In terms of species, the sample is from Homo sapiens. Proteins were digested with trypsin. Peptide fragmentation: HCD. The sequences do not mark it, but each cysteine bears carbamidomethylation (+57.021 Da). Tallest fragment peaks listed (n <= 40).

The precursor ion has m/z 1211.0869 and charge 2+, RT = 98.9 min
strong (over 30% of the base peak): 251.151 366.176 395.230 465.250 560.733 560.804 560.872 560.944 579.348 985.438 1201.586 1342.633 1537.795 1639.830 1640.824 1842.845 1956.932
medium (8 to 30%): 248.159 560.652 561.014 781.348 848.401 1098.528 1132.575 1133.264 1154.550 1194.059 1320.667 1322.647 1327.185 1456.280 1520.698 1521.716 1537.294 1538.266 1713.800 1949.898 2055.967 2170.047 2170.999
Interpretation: LHDVNSDGFLDEQELEALFTK isolated at M+1
Match probability: 90%
Close rivals: none
Molecular formula: C107H162N26O38
Share of listed intensity explained: 40%
Bonds covered: 9 of 20
Protein match: Nucleobindin-2 (NUCB2, P80303)
Neutral mass: 2420.159 Da (M+1 peak)
Order not shown by the fragments: L1-H2, N5-D7, G8-F9, D11-E16, A17-L18, T20-K21
Fragment assignments:
y(2): 248.159
b(2): 251.151
b(3): 366.176
y(3): 395.230
b(4): 465.250
y(5): 579.348
b(7): 781.348
b(9): 985.438
b(10): 1098.528
precursor-H2O(2+): 1201.586
y(11): 1322.647
y(14): 1639.830
y(14) isotope: 1640.824
y(19): 2170.047